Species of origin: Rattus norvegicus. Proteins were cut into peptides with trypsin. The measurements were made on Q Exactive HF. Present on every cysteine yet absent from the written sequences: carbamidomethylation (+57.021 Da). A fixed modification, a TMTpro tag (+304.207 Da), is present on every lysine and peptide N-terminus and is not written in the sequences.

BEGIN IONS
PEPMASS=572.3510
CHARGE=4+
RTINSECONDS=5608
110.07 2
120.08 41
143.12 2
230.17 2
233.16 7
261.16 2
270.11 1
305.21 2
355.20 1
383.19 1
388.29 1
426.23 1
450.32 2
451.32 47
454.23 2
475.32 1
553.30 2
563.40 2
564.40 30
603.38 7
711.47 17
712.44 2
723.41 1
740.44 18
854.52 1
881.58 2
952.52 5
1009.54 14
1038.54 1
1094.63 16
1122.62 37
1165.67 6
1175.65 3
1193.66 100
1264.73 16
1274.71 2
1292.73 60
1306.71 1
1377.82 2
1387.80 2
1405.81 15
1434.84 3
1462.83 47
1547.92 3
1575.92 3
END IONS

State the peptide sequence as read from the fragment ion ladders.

The precursor sits at m/z 572.3510 with charge 4+, so the neutral mass is 2285.375 Da.

The y series goes from the C-terminus, and its starting value is water plus a proton (19.018):
y1 451.32: +432.30 = K(+304.21)
y2 564.40: +113.08 = L/I
y3 711.47: +147.07 = F
y5 881.58: +170.11 = a gap, perhaps A + V, or G + L/I
Remainder from the last y ion to MH+: 1404.80 = a gap, left open

b series, N-terminal end first, starting from the mass of a proton (1.007):
b2 475.32: +474.31 = a gap, perhaps A + V, or G + L/I, after taking off the terminal +304.21
b3 603.38: +128.06 = Q
b4 740.44: +137.06 = H
b6 952.52: +212.08 = a gap, perhaps D + P
b7 1009.54: +57.02 = G
b8 1122.62: +113.08 = L/I
b9 1193.66: +71.04 = A
b10 1292.73: +99.07 = V
b11 1405.81: +113.08 = L/I
b12 1462.83: +57.02 = G
b13 1575.92: +113.09 = L/I
Between the last b ion and the whole peptide (MH+ - H2O): 692.45 = a gap, left open

Together the steps give {474.31}QH{212.08}GLAVLGLFLK, with each open stretch written as its mass. L = Leu or Ile.

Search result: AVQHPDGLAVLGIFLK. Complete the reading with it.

474.31: [+304.2071]-AV, 474.313 by calculation
212.08: PD, 212.080 by calculation
Total: 2285.376 Da calculated, 2285.375 Da from the precursor.

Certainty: 0.99
Explained peaks: 1193.66 = b9 | 1292.73 = b10 | 451.32 = y1 | 1462.83 = b12 | 120.08 = imm(F) | 1122.62 = b8 | 564.40 = y2 | 740.44 = b4 | 711.47 = y3 | 1094.63 = a8 | 1264.73 = a10 | 1405.81 = b11 | 1009.54 = b7 | 233.16 = int. IF-CO | 603.38 = b3 | 1165.67 = a9 | 952.52 = b6 | 1175.65 = b9-H2O | 1547.92 = a13 | 1434.84 = a12 | 1575.92 = b13 | 110.07 = imm(H) | 454.23 = int. PDGLA | 1274.71 = b10-H2O | 261.16 = int. IF | 712.44 = a4 | 1377.82 = a11 | 305.21 = cleaved tag | 1387.80 = b11-H2O | 881.58 = y5 | 553.30 = b8-NH3++ | 723.41 = b4-NH3 | 475.32 = b2 | 270.11 = int. PDG | 383.19 = int. PDGL